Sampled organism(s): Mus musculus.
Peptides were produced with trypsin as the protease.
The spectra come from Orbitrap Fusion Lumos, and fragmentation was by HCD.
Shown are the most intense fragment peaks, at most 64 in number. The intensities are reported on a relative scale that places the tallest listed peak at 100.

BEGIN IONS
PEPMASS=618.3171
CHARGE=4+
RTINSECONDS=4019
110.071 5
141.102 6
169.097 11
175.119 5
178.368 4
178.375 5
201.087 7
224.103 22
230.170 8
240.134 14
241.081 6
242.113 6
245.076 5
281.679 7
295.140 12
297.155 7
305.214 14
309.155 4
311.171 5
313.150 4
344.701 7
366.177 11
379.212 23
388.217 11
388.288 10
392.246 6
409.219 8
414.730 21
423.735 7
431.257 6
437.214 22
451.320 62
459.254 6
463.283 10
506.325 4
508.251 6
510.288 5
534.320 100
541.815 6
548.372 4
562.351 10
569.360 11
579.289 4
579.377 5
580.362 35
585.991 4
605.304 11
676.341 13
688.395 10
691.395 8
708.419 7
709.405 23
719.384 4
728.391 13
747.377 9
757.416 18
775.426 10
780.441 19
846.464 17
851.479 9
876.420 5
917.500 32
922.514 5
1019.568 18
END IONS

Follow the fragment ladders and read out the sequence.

With a charge of 4+, the precursor at m/z 618.3171 amounts to 2469.239 Da as a neutral molecule.

y fragments, read from the C-terminus, starting with one water and one proton (19.018):
y1 451.320: +432.302 = K(+304.21)
y2 580.362: +129.042 = E
y3 709.405: +129.043 = E
y4 780.441: +71.036 = A
y5 851.479: +71.038 = A
y6 922.514: +71.035 = A
y7 1019.568: +97.054 = P
MH+ exceeds the last y ion by 1450.68, corresponding to an unassigned stretch

b series, read from the N-terminus, beginning at a proton (1.007):
b1 392.246: +391.239 = S with the terminal +304.21
b2 463.283: +71.037 = A
b3 534.320: +71.037 = A
b5 688.395: +154.075 = a gap that fits G + P (order open)
b6 775.426: +87.031 = S
b7 846.464: +71.038 = A
b8 917.500: +71.036 = A

Joining the ladders at b 917.500 and y 1019.568: 534.19 = an unassigned stretch

That gives [TMTpro]-SAA[154.075]SAA[534.19]PAAAEEK[TMTpro]; these steps do not settle the rest.

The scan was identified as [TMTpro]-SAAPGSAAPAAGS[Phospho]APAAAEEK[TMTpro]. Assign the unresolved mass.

154.075 = PG (calculated 154.074)
534.19 = PAAGS[Phospho]A (calculated 534.184)
Its calculated mass is 2469.240 Da, and the precursor gives 2469.239.

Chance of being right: 99%
Annotated peaks: 451.32 is y1 +K[TMTpro] | 580.36 is y2 +E | 709.41 is y3 +E | 780.44 is y4 +A | 851.48 is y5 +A | 922.51 is y6 +A | 1019.57 is y7 +P | 510.29 is y7++ | 392.25 is b1 +[TMTpro]-S | 463.28 is b2 +A | 534.32 is b3 +A | 688.40 is b5 +PG | 775.43 is b6 +S | 846.46 is b7 +A | 917.50 is b8 +A | 562.35 is y2-H2O | 281.68 is y2-H2O++ | 691.40 is y3-H2O | 728.39 is y13-H3PO4++ | 757.42 is b6-H2O | 506.33 is a3 | 141.10 is internal AP-CO | 169.10 is internal AP | 201.09 is internal AE | 224.10 is internal PGS-H2O | 240.13 is internal AAP | 242.11 is internal PGS | 297.16 is internal AAPG | 311.17 is internal AAPA | 313.15 is internal APGS | 305.21 is cleaved tag